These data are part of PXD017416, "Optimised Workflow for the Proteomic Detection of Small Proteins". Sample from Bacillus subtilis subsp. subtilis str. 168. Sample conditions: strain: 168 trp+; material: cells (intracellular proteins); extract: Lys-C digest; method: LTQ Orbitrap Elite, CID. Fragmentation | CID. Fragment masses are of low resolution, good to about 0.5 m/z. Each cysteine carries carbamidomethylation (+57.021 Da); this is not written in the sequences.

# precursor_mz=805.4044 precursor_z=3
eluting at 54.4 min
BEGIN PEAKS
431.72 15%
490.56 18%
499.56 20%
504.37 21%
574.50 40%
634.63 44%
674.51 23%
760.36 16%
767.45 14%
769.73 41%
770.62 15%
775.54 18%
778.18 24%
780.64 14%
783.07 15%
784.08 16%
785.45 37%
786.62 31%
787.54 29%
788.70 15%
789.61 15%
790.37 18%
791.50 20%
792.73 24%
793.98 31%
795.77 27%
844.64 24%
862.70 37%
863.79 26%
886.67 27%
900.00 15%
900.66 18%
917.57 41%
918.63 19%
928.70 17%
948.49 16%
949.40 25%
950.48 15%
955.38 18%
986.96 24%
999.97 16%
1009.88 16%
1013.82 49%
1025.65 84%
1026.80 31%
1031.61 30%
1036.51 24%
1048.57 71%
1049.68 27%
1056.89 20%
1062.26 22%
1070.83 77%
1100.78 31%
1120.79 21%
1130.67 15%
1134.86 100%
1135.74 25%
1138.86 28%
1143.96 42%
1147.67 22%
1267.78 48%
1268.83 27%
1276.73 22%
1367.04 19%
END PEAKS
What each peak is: b18(2+) at 1134.86, b8 at 1025.65, b17(2+) at 1070.83, y8 at 1048.57, b16(2+) at 1013.82, b10 at 1267.78, b10(2+) at 634.63, y7 at 917.57, y9(2+) at 574.50, b7 or b14-NH3(2+) at 862.70, b8 iso1 at 1026.80, y8-NH3 at 1031.61, y8 iso1 at 1049.68, b10 iso1 at 1268.83, b15(2+) at 949.40, b7-H2O at 844.64, y5 at 674.51, y9 at 1147.67, y10 at 1276.73, y7 iso1 at 918.63, b6 at 775.54, y9-NH3 at 1130.67
Best match: [Delta:H(2)C(2)]-LFRFANSYLEVMNERENQK
Estimated confidence: 70%
Precursor neutral mass: 2413.191 Da